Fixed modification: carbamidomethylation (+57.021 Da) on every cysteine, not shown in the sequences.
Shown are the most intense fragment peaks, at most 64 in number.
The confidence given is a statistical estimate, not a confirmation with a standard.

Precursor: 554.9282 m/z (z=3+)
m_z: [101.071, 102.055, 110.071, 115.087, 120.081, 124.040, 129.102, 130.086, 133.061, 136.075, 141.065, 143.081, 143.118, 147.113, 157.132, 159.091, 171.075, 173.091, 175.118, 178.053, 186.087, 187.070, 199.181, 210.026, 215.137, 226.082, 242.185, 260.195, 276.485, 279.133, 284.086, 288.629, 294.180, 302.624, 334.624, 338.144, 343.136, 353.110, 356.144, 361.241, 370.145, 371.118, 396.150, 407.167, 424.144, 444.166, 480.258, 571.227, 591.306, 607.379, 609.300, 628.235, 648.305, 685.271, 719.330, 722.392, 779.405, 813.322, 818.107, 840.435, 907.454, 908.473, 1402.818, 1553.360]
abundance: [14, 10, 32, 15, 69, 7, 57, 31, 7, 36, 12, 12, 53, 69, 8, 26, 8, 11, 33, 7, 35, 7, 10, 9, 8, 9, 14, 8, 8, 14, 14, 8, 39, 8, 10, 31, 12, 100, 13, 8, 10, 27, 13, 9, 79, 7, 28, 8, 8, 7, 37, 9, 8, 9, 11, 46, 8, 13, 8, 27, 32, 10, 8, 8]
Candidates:
- ANHTM(ox)NAGQIEWFK | very high, 99%
Modified residues: oxidation on M5; Molecular formula: C73H107N21O22S; Error: +0.4 ppm; Explained intensity: 45%; Backbone bonds with an ion: 10 of 13; From protein: Probable aconitate hydratase, mitochondrial (aco2, Q54XS2); Protein positions: 742-755; Order taken from the database: A1-N2, H3-M5
Peaks accounted for: Imm-Q (101.07) | Imm-E (102.06) | Imm-H (110.07) | Imm-F (120.08) | y1-H2O (129.10) | y1-NH3 (130.09) | y1 (147.11) | Imm-W (159.09) | b2 (186.09) | y2 (294.18) | b6-NH3 2+ (334.62) | b6 2+ (343.14) | b7-NH3 2+ (370.15) | b8 2+ (407.17) | y3 (480.26) | b5 (571.23) | y4 (609.30) | b6 (685.27) | y5 (722.39) | b8 (813.32) | y7 (907.45)

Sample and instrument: Species in the dataset: Dictyostelium discoideum and Salmonella enterica subsp. enterica serovar Typhimurium str. 14028S. Vacuole-enriched fractions run on NuPAGE 4-12% gel, each lane cut into 10 slices, reduced, alkylated, in-gel trypsin digestion, C18 desalting; nano-LC (EASY-nLC 1000, 15 cm C18, 30 min gradient) on Q Exactive Plus, DDA top-10 HCD. Peptides were generated by digestion with trypsin. The data were collected using HCD fragmentation.